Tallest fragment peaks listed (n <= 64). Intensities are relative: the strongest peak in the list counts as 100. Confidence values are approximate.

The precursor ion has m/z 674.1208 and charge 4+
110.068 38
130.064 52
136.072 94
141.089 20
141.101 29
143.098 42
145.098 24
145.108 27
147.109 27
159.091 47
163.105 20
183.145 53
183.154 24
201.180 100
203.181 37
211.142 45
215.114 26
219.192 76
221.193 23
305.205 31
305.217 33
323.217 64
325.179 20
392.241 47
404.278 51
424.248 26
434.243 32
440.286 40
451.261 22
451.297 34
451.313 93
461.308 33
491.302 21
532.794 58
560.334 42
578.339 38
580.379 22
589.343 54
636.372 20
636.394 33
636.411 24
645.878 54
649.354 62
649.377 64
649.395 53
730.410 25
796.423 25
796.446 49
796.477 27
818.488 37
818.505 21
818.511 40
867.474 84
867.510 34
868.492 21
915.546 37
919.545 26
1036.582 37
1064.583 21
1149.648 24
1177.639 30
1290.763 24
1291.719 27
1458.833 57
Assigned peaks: y1 = 451.313 | b6 = 867.474 | b4 = 649.377 | b5 = 796.446 | b1 = 392.241 | W immonium = 159.091 | b3-H2O = 560.334 | b3 = 578.339 | y3 = 636.394 | int. PIVN = 424.248 | b2 = 491.302
Peptide: (+304.21)-SVSAFAPIVNPINC(+57.02)PWGQK(+304.21) (confidence 90%)
Molecular formula: C109[13C]14H193N31[15N]2O32S
Calculated mass: 2692.4621 Da
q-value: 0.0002

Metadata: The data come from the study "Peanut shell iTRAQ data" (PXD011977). The material is from Arachis hypogaea. Sample details: run type: fraction series; material: shell; extract: high-pH reversed-phase peptide fraction; itraq channels: mixed treatment conditions. Proteins were cut into peptides with trypsin. The mass spectrometer used for acquisition was TripleTOF 5600.